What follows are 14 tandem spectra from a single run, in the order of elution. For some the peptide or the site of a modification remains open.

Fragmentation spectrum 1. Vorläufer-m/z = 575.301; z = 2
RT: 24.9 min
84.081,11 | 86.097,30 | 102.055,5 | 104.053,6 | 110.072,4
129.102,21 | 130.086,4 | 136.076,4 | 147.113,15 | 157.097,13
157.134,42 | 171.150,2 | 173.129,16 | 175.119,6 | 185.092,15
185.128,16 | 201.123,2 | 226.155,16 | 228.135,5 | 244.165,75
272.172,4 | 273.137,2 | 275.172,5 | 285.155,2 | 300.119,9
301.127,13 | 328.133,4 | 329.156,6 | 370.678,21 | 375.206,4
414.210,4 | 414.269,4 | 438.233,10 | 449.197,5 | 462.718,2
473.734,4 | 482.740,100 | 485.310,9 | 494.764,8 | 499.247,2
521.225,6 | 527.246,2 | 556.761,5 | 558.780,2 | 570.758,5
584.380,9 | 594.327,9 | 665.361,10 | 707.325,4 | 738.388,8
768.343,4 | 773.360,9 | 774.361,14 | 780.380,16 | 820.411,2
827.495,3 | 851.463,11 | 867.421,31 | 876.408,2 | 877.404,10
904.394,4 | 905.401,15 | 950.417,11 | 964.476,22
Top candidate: ALPSDAGVYGAK at M+1 (0.99)
Molecular formula: C51H81N13O17
Bonds covered: 7 of 11
Precursor neutral mass: 1148.587 Da (M+1 peak)
Order taken from the database: A1-L2, S4-D5, G7-V8, G10-A11
Peak identities:
84.081 Imm-K-NH3
86.097 Imm-L/I
129.102 y1-H2O+
130.086 y1-NH3+
136.076 Imm-Y
147.113 y1+
157.097 internal GV
157.134 a2+
185.092 internal PS
185.128 b2+
201.123 y2-NH3+
228.135 internal AGV
275.172 y3+
300.119 internal PSD
438.233 y4+
473.734 y10-H2O++
482.740 y10++
527.246 internal PSDAGV
594.327 y6+
665.361 y7+
867.421 y9+
964.476 y10+

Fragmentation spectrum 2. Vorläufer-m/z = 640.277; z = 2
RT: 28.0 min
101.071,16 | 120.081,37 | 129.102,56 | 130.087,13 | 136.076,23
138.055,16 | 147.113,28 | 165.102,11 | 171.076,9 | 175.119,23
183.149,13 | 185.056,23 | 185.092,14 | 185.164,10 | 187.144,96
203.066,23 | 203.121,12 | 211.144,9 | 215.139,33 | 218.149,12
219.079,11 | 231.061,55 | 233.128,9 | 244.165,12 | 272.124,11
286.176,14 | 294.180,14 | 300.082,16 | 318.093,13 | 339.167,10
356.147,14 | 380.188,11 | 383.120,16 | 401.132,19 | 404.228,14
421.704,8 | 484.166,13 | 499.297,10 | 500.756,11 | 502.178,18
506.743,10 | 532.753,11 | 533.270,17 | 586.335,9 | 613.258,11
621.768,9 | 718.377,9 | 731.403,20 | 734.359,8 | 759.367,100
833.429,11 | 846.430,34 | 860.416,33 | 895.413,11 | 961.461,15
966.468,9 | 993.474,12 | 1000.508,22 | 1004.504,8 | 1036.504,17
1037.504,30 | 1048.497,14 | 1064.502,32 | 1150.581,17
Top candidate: DDSTTPEEWAK at M+1 (0.99)
Molecular formula: C54H79N13O23
Bonds covered: 8 of 10
Precursor neutral mass: 1278.539 Da (M+1 peak)
Order taken from the database: P6-E7
Peak identities:
129.102 y1-H2O+
130.087 y1-NH3+
147.113 y1+
203.066 a2+
218.149 y2+
231.061 b2+
300.082 b3-H2O+
318.093 b3+
356.147 internal PEE
380.188 y6++
401.132 b4-H2O+
404.228 y3+
421.704 y7-H2O++
502.178 b5-H2O+
533.270 y4+
613.258 internal PEEWA
759.367 y6+
860.416 y7+
961.461 y8+
1048.497 y9+

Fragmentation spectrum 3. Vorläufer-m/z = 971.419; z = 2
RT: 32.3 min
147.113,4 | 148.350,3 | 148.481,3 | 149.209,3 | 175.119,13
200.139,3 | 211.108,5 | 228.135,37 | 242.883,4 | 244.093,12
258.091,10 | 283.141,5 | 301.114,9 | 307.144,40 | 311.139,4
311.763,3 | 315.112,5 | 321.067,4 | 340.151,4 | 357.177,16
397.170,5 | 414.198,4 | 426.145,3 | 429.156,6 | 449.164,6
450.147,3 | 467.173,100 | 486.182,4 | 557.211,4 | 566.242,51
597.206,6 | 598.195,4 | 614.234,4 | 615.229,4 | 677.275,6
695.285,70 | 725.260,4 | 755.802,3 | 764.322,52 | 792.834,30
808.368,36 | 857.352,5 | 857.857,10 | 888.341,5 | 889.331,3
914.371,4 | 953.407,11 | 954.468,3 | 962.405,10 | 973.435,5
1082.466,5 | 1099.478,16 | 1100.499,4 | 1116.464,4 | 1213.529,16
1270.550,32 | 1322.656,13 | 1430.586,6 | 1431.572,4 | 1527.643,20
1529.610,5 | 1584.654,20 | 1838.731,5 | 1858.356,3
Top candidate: INEGPC[+57.0215]GNQYIEVC[+57.0215]C[+57.0215]K at M+1 (0.99)
Molecular formula: C79H125N23O28S3
Bonds covered: 14 of 15
Precursor neutral mass: 1940.823 Da (M+1 peak)
Order taken from the database: Q9-Y10
Peak identities:
147.113 y1+
200.139 a2+
211.108 b2-NH3+
228.135 b2+
244.093 internal NE
258.091 internal PC[+57.0215]
301.114 internal NEG
307.144 y2+
315.112 internal GPC[+57.0215]
321.067 internal C[+57.0215]C[+57.0215]
340.151 b3-NH3+
357.177 b3+
397.170 b4-NH3+
414.198 b4+
429.156 internal PC[+57.0215]GN
449.164 y3-H2O+
450.147 y3-NH3+
467.173 y3+
557.211 internal PC[+57.0215]GNQ
566.242 y4+
677.275 y5-H2O+
695.285 y5+
755.802 y12-NH3++
764.322 y12++
792.834 y13++
808.368 y6+
857.352 y14++
857.857 y14++ M+1
914.371 y15++
953.407 y7-H2O+
962.405 precursor-NH3++
1082.466 y8-NH3+
1099.478 y8+
1213.529 y9+
1270.550 y10+
1430.586 y11+
1527.643 y12+
1584.654 y13+

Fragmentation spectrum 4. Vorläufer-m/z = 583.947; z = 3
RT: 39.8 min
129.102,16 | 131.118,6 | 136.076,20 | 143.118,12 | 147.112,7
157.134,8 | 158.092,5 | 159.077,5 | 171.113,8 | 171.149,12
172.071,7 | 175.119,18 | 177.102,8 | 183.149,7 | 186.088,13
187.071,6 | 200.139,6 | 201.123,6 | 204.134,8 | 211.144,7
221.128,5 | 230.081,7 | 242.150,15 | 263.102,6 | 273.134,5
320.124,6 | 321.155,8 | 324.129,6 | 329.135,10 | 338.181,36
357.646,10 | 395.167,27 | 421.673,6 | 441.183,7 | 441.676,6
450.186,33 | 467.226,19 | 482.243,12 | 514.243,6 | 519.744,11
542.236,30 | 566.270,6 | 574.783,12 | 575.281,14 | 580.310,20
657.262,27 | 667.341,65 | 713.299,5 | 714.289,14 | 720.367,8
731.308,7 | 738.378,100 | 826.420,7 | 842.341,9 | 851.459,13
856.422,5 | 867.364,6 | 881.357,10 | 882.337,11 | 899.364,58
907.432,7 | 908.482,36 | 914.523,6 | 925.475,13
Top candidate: HGEAFN[+0.9840]GQGLASLEYR (0.99)
Molecular formula: C76H112N22O26
Bonds covered: 13 of 15
Precursor neutral mass: 1748.819 Da
Order taken from the database: H1-E3
Peak identities:
136.076 Imm-Y
143.118 internal GL-CO
158.092 y1-NH3+
159.077 internal AS
171.113 internal GL
175.119 y1+
186.088 internal GQ
187.071 internal GE
201.123 internal SL
242.150 internal GLA
263.102 internal FN[+0.9840]
320.124 internal FN[+0.9840]G
321.155 y2-NH3+
324.129 b3+
329.135 b6++
338.181 y2+
357.646 b7++
395.167 b4+
421.673 b8++
441.183 b9-H2O++
441.676 b9-NH3++
450.186 b9++
467.226 y3+
514.243 a5+
542.236 b5+
580.310 y4+
657.262 b6+
667.341 y5+
714.289 b7+
720.367 y6-H2O+
738.378 y6+
842.341 b8+
851.459 y7+
881.357 b9-H2O+
882.337 b9-NH3+
899.364 b9+
908.482 y8+

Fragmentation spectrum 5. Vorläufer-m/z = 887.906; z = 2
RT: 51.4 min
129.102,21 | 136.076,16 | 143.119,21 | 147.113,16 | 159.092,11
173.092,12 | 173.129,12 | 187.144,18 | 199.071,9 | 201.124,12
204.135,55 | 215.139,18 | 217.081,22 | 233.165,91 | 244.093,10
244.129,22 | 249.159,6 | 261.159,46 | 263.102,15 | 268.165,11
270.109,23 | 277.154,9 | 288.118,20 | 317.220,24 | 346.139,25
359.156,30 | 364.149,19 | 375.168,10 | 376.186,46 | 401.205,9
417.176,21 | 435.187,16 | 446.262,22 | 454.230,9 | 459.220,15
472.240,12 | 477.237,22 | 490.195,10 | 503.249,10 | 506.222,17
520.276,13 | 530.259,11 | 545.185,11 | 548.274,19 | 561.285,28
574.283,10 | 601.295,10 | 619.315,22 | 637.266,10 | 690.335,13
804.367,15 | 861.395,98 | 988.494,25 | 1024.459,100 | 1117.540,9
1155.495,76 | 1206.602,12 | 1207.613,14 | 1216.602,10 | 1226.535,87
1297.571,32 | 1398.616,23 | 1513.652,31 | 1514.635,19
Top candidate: LFDTAAMYGNEDEIGK at M+1 (0.99)
Molecular formula: C77H116N18O28S
Bonds covered: 14 of 15
Precursor neutral mass: 1773.797 Da (M+1 peak)
Order taken from the database: L1-F2
Peak identities:
129.102 y1-H2O+
136.076 Imm-Y
147.113 y1+
173.092 internal TA
199.071 internal DT-H2O
204.135 y2+
217.081 internal DT
233.165 a2+
244.093 internal NE
244.129 internal TAA
261.159 b2+
263.102 internal FD
270.109 internal DTA-H2O
288.118 internal DTA
317.220 y3+
346.139 internal FDT-H2O
359.156 internal DTAA
364.149 internal FDT
375.168 internal TAAM
376.186 b3+
435.187 internal FDTA
446.262 y4+
459.220 b4-H2O+
477.237 b4+
520.276 a5+
530.259 b5-H2O+
548.274 b5+
561.285 y5+
601.295 b6-H2O+
619.315 b6+
690.335 y6+
804.367 y7+
861.395 y8+
1024.459 y9+
1155.495 y10+
1226.535 y11+
1297.571 y12+
1398.616 y13+
1513.652 y14+

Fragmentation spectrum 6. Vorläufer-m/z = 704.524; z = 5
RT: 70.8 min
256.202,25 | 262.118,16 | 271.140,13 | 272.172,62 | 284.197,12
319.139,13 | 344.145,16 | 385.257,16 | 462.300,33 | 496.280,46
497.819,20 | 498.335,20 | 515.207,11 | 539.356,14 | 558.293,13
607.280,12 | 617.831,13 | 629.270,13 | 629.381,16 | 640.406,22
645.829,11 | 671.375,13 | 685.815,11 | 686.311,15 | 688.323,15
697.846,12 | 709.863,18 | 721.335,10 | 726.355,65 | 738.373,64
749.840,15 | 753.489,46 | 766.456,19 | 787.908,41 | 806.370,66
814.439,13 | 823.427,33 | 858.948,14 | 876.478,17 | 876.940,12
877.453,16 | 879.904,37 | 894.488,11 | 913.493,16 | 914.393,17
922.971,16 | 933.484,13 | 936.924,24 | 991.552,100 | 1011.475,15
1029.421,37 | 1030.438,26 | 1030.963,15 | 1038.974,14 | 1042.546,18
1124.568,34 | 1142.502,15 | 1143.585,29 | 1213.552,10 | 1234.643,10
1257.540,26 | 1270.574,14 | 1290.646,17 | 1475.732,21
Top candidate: DLDTSRPQGGDDLAGFNFC[+57.0215]GC[+57.0215]GWPQHMLIPR at M+1 (0.99)
Molecular formula: C151H225N45O47S3
Bonds covered: 19 of 30
Precursor neutral mass: 3517.584 Da (M+1 peak)
Order taken from the database: D1-D3, T4-R6, P7-D11, G22-W23, Q25-H26, P30-R31
Peak identities:
262.118 internal FN
272.172 y2+
319.139 internal GFN
344.145 b3+
385.257 y3+
496.280 y8++
498.335 y4+
617.831 y10++
629.270 b12++
629.381 y5+
685.815 b13++
686.311 b13++ M+1
688.323 b6+
697.846 y11++
721.335 b14++
726.355 y12++
749.840 b15++
806.370 y13++
879.904 y14++
894.488 y7+
936.924 y15++
991.552 y8+
1038.974 y17++
1142.502 b11+
1234.643 y10+
1257.540 b12+

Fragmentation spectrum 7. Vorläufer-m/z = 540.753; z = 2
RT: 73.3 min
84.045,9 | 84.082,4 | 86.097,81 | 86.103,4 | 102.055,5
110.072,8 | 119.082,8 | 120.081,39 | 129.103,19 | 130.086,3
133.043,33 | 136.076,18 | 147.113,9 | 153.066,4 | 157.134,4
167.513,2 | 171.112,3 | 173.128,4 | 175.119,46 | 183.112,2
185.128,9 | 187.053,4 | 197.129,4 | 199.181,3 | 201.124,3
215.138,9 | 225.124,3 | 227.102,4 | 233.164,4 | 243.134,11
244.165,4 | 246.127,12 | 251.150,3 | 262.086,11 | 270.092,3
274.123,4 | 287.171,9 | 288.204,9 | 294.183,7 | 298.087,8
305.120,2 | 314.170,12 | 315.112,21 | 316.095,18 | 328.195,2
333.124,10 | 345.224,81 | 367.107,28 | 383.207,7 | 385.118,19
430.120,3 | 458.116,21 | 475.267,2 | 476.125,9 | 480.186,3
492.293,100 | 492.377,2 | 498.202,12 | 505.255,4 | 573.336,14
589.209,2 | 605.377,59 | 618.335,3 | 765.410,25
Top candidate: C[+39.9949]ATC[+57.0215]LFGIR (0.70); none of these (0.30)
Precursor neutral mass: 1079.491 Da
Peak identities:
86.097 Imm-L/I
120.081 Imm-F
133.043 Imm-C(cam)
171.112 internal GI
175.119 y1+
187.053 a2+
246.127 internal C[+57.0215]L-CO
262.086 internal TC[+57.0215]
274.123 internal C[+57.0215]L
288.204 y2+
298.087 b3-H2O+
315.112 internal ATC[+57.0215]-H2O
316.095 b3+
328.195 y3-NH3+
333.124 internal ATC[+57.0215]
345.224 y3+
383.207 y6++
458.116 b4-H2O+
475.267 y4-NH3+
476.125 b4+
492.293 y4+
589.209 b5+
605.377 y5+
765.410 y6+

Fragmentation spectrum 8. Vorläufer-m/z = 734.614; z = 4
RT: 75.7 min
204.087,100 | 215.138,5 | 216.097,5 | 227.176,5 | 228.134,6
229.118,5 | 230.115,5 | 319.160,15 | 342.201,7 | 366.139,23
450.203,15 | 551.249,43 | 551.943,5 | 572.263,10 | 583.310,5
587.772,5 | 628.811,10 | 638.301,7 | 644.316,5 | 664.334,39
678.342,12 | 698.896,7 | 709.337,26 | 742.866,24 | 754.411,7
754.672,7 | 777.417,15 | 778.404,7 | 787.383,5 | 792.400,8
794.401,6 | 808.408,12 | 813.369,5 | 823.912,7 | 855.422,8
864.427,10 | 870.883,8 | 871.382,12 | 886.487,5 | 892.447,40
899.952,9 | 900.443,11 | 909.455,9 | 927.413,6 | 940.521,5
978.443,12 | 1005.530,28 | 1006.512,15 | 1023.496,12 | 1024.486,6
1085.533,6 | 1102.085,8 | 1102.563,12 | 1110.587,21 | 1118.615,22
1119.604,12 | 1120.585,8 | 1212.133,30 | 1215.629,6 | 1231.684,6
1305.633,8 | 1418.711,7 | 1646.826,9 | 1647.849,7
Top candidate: APDVSLPNALTIDFETEHLC[+57.0215]FADAGTK at M+3 (0.60); none of these (0.40)
Precursor neutral mass: 2934.427 Da (M+3 peak)
Peak identities:
583.310 b6+
794.401 b8+
813.369 y14++
870.883 y15++
871.382 y15++ M+1

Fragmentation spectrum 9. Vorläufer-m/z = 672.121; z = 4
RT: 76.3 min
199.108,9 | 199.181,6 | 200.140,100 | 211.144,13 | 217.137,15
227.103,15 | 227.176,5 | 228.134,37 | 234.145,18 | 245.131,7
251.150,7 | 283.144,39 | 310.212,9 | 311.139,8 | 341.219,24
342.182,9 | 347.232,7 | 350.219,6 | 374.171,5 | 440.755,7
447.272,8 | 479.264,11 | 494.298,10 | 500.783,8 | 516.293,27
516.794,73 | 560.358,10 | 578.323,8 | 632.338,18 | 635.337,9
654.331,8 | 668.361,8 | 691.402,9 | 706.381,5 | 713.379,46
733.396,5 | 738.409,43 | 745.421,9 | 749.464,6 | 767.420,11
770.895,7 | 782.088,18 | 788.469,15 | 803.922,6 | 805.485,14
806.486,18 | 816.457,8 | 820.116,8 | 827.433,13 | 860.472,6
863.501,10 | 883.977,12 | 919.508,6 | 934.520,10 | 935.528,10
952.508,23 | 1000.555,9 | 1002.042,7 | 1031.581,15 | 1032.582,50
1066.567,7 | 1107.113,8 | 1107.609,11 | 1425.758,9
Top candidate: NLIMPIVHLLDPEQAHNAAIFLSK at M+1 (0.99)
Molecular formula: C123H198N32O33S
Bonds covered: 15 of 23
Precursor neutral mass: 2684.455 Da (M+1 peak)
Order taken from the database: N1-L2, P5-I6, P12-A15, A18-I20, S23-K24
Peak identities:
199.108 internal PE-CO
199.181 internal LI-CO
200.140 a2+
211.144 internal PI
217.137 internal IM-CO
227.103 internal PE
227.176 internal LI
228.134 b2+
234.145 y2+
245.131 internal IM
251.150 internal HL
310.212 internal PIV
341.219 b3+
347.232 y3+
350.219 internal IVH
447.272 internal PIVH
479.264 internal HLLD
494.298 y4+
500.783 y9++
560.358 internal PIVHL
635.337 y17+++
668.361 y18+++
713.379 y13++
738.409 y20+++
749.464 y7+
770.895 y14++
782.088 y21+++
827.433 y15++
863.501 y8+
883.977 y16++
952.508 y17++
1000.555 y9+
1002.042 y18++
1107.113 y20++
1107.609 y20++ M+1
1425.758 y13+

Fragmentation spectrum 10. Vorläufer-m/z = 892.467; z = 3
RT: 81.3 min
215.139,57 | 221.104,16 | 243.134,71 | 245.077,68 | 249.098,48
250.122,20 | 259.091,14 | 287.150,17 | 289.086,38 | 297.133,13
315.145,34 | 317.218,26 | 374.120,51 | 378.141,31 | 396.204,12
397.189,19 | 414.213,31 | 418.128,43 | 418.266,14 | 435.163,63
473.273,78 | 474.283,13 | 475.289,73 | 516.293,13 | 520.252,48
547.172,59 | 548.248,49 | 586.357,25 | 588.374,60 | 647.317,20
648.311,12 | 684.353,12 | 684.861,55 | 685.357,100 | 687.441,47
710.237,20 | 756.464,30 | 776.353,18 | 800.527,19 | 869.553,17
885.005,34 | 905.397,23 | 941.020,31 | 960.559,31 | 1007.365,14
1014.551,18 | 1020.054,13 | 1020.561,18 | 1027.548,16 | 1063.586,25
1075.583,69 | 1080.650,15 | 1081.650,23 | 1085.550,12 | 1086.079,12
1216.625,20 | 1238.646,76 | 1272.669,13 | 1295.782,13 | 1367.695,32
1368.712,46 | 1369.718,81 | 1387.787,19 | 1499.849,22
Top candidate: IEFDMGTPFHPYEQLLAVLPAASK at M+1 (0.90)
Molecular formula: C125H188N28O35S
Bonds covered: 8 of 23
Precursor neutral mass: 2674.379 Da (M+1 peak)
Order taken from the database: I1-E2, F3-M5, G6-T7, P8-H10, P11-L15, A17-V18, P20-K24
Peak identities:
215.139 a2+
243.134 b2+
473.273 y5+
586.357 y6+
756.464 y8+
869.553 y9+
941.020 y17++
1020.054 y19++
1020.561 y19++ M+1
1216.625 y22++
1499.849 y14+

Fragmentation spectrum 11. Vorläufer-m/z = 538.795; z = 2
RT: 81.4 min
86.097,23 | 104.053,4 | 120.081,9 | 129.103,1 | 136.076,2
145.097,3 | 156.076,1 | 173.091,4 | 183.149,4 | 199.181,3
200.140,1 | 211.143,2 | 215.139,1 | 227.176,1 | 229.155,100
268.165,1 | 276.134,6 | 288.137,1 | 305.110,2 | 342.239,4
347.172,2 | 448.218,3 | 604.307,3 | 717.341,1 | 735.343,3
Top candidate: TAFQVGMLPL (0.99)
Molecular formula: C50H81N11O13S
Bonds covered: 5 of 9
Precursor neutral mass: 1075.575 Da
Order taken from the database: T1-A2, F3-Q4, V5-G6, P9-L10
Peak identities:
86.097 Imm-L/I
104.053 Imm-M
120.081 Imm-F
145.097 a2+
173.091 b2+
211.143 y2-H2O+
229.155 y2+
276.134 internal FQ
288.137 internal VGM
342.239 y3+
347.172 internal AFQ
448.218 b4+
604.307 b6+
717.341 b7-H2O+
735.343 b7+

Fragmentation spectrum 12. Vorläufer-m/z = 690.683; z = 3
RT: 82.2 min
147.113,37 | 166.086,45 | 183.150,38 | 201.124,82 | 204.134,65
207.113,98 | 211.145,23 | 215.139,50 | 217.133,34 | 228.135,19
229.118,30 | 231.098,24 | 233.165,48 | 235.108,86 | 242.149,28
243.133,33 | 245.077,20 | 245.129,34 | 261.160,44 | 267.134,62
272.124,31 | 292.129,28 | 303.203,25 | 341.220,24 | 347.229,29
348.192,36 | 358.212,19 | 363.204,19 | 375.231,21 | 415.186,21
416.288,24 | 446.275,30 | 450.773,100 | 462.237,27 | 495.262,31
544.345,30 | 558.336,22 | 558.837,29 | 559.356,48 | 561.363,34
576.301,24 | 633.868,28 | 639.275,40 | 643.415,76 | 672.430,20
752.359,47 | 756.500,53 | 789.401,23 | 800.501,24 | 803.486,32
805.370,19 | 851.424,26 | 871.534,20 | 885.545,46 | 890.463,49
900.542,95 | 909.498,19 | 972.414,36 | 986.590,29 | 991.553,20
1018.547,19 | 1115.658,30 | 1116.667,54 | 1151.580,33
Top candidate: YALFLDDESDPLETLSLK at M+1 (0.90)
Molecular formula: C94H145N19O33
Bonds covered: 8 of 17
Precursor neutral mass: 2069.027 Da (M+1 peak)
Order taken from the database: Y1-A2, L5-D10, L12-E13, T14-L15, S16-L17
Peak identities:
147.113 y1+
207.113 a2+
235.108 b2+
347.229 y3+
348.192 b3+
450.773 y8++
495.262 b4+
561.363 y5+
803.486 y7+
900.542 y8+

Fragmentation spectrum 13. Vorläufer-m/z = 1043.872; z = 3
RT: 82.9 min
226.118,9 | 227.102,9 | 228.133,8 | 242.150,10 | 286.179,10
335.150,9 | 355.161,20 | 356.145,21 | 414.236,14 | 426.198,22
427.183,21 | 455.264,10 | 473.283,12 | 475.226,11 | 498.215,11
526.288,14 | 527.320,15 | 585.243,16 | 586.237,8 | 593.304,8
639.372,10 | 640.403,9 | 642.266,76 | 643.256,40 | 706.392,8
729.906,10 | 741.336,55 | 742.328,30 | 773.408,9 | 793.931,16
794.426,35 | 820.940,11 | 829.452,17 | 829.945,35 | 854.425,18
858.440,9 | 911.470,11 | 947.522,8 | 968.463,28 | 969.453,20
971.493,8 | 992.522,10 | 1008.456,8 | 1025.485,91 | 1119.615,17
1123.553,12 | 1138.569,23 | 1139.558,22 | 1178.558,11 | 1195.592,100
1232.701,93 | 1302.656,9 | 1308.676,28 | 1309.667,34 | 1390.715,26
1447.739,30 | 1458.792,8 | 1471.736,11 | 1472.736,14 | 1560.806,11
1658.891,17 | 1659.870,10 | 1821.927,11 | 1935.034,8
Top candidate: TAIQLLNLHDLPQ[+0.9840]EAYLGIGNLVGSYC[+57.0215]R (0.95)
Molecular formula: C139H221N37O43S
Bonds covered: 20 of 27
Precursor neutral mass: 3128.594 Da
Order taken from the database: T1-I3, N7-D10, P12-Q13, C27-R28
Peak identities:
227.102 internal PQ[+0.9840]
228.133 internal LN
242.150 internal IQ
286.179 b3+
335.150 y2+
356.145 internal PQ[+0.9840]E
414.236 b4+
427.183 internal PQ[+0.9840]EA
498.215 y3+
527.320 b5+
585.243 y4+
640.403 b6+
642.266 y5+
729.906 b13++
741.336 y6+
794.426 b14++
820.940 b15-H2O++
829.945 b15++
854.425 y7+
911.470 b16++
968.463 y8+
1008.456 y9-NH3+
1025.485 y9+
1119.615 b10+
1138.569 y10+
1178.558 y11-NH3+
1195.592 y11+
1232.701 b11+
1308.676 y12+
1458.792 b13+
1471.736 y13+
1472.736 y13+ M+1
1658.891 b15+
1821.927 b16+
1935.034 b17+

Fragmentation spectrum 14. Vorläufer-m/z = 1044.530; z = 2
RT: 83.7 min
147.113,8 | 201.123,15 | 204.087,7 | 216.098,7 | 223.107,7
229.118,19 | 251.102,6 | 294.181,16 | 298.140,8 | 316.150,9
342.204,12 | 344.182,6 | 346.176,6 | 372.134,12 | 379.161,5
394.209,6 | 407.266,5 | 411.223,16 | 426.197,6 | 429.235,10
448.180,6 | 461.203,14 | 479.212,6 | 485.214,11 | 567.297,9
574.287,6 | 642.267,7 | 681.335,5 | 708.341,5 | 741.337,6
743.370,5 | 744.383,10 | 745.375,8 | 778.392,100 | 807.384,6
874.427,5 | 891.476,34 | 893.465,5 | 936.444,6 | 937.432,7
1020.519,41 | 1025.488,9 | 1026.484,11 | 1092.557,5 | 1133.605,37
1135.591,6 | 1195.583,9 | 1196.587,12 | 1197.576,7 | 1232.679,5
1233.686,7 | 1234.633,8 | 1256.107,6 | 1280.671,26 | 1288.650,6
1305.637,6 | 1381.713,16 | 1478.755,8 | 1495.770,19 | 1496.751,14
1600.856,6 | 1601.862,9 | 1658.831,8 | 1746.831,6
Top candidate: LDISYNTFIELPNC[+57.0215]IFK at M+1 (0.99)
Molecular formula: C97H147N21O28S
Bonds covered: 15 of 16
Precursor neutral mass: 2087.045 Da (M+1 peak)
Order taken from the database: L1-D2
Peak identities:
147.113 y1+
201.123 a2+
216.098 internal NT
223.107 internal SY-CO
229.118 b2+
251.102 internal SY
294.181 y2+
298.140 internal DIS-H2O
316.150 internal DIS
342.204 b3+
372.134 internal PNC[+57.0215]
379.161 internal YNT
407.266 y3+
411.223 b4-H2O+
429.235 b4+
479.212 internal DISY
485.214 internal LPNC[+57.0215]
567.297 y4+
574.287 b5-H2O+
681.335 y5+
778.392 y6+
807.384 b7+
891.476 y7+
936.444 b8-H2O+
937.432 b8-NH3+
1020.519 y8+
1133.605 y9+
1196.587 b10+
1280.671 y10+
1381.713 y11+
1495.770 y12+
1658.831 y13+

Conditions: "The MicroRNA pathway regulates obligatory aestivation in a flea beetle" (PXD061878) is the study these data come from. Species sampled: Psylliodes chrysocephalus. Whole bodies of four females pooled, urea/thiourea extraction, chloroform/methanol precipitation, trypsin digestion in RapiGest, C18 StageTip cleanup; nano-LC reversed phase on Q Exactive HF, data-dependent top-10 HCD, label-free quantification in MaxQuant. Protease for the digest: trypsin. The fragments were produced by HCD.